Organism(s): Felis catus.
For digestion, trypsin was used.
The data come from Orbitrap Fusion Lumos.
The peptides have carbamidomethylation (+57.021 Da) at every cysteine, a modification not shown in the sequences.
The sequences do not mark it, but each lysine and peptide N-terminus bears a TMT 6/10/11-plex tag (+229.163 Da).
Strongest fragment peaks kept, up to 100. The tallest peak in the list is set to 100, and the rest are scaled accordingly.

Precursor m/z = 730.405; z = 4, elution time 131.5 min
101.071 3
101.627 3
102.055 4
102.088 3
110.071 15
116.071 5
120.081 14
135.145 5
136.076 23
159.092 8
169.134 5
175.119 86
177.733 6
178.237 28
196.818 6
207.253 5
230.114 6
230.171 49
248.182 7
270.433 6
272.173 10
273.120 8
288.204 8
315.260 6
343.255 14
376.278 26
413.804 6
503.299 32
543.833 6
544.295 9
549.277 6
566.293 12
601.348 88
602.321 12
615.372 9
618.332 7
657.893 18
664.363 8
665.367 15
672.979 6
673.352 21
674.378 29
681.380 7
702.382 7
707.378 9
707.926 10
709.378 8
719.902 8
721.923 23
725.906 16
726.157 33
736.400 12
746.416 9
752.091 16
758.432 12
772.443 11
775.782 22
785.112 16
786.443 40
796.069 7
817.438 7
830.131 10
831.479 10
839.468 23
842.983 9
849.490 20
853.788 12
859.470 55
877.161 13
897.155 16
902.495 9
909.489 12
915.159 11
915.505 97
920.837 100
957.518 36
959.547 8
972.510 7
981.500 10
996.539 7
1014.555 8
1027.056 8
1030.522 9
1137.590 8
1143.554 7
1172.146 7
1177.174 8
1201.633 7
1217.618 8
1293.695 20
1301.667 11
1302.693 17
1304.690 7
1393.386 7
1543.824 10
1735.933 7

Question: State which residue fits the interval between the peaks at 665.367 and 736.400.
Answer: The residue mass of alanine (A) is 71.037, which matches the gap of 71.033.

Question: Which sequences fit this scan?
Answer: LQEKEDLQELNDRLAVYIDR
Confidence in the match: near certain, 99%
Next best: none close

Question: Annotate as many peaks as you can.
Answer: 101.071 (imm(Q)); 102.055 (imm(E)); 136.076 (imm(Y)); 175.119 (y1); 230.171 (intact tag); 273.120 (y2-NH3); 315.260 (a1); 343.255 (b1); 503.299 (y8^2+); 543.833 (b5^2+); 549.277 (y4-NH3); 566.293 (y4); 601.348 (b6^2+); 615.372 (internal QEK); 657.893 (b7^2+); 665.367 (y5); 674.378 (y11^2+); 721.923 (b8^2+); 725.906 (precursor-H2O^4+); 726.157 (precursor-NH3^4+); 736.400 (y6); 752.091 (b15^3+); 785.112 (b16^3+); 786.443 (b9^2+); 831.479 (y7-H2O); 839.468 (b17^3+); 842.983 (b10^2+); 849.490 (y7); 859.470 (y14^2+); 877.161 (b18^3+); 915.505 (b19^3+); 957.518 (b12^2+); 972.510 (y16-H2O^2+); 981.500 (y16^2+); 1027.056 (b13-NH3^2+); 1177.174 (b16^2+); 1217.618 (y10-NH3)

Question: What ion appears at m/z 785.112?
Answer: m/z 785.112 = b16^3+; the first 16 residues (LQEKEDLQELNDRLAV), charge 3+.